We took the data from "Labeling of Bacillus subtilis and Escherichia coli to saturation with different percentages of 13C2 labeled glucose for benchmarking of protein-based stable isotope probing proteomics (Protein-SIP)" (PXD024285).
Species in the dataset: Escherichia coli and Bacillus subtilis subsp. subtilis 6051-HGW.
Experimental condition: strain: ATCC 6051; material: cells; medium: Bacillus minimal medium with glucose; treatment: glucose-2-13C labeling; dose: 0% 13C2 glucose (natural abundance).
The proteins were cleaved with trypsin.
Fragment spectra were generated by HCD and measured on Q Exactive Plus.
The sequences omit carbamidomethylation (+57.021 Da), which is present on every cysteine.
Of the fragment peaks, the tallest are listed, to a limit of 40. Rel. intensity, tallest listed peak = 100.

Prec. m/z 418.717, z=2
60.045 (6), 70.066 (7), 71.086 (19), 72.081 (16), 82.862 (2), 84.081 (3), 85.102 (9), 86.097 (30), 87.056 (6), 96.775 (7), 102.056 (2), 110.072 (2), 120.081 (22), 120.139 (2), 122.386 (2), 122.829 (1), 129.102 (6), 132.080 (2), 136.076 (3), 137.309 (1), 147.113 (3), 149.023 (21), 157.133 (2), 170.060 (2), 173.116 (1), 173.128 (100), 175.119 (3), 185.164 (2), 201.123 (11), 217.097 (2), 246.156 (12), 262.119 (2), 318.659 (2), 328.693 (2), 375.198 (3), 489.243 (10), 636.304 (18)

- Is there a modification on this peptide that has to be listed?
  No, none.

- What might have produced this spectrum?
  #1 SIFNEAR (firm)

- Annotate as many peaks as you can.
  60.05 → a1
86.10 → L/I immonium
87.06 → N immonium
102.06 → E immonium
120.08 → F immonium
173.13 → a2
175.12 → y1
201.12 → b2
246.16 → y2
262.12 → internal FN
318.66 → y5++
375.20 → y3
489.24 → y4
636.30 → y5

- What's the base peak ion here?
  For m/z 173.128, the assignment is a2: the first 2 residues (SI), charge 1+, minus CO.

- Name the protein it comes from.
  Uncharacterized protein YuaE (yuaE, O32078, Bacillus subtilis), residues 2 to 8.